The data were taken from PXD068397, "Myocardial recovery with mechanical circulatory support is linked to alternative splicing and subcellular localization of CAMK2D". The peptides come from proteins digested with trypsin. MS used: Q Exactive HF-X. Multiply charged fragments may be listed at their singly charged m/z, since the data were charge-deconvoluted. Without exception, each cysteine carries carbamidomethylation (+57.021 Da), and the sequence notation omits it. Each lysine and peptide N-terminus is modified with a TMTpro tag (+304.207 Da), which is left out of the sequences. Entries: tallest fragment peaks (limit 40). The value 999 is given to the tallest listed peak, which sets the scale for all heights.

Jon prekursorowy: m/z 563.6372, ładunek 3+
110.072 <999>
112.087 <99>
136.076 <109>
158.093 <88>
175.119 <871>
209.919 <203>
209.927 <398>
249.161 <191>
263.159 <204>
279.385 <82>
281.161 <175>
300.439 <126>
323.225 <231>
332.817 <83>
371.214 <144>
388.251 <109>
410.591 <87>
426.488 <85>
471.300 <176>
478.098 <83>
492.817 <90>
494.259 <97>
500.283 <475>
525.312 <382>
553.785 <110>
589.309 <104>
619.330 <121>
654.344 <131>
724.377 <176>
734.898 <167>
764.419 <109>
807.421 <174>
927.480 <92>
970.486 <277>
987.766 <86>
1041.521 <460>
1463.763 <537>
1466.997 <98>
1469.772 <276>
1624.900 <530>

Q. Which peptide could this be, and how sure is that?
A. M[Oxidation]HLYGLHEGRR (0.99)

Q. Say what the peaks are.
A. 110.07 -> imm. H, 175.12 -> y1, 525.31 -> b2-CH4SO, 970.49 -> y8-NH3, 807.42 -> y7-NH3, 371.21 -> y3-NH3, 654.34 -> y5, 619.33 -> y10^2, 136.08 -> imm. Y, 589.31 -> b2, 112.09 -> imm. R-NH3, 494.26 -> y8^2, 158.09 -> y1-NH3

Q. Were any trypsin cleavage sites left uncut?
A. Total missed: 1 (after R10).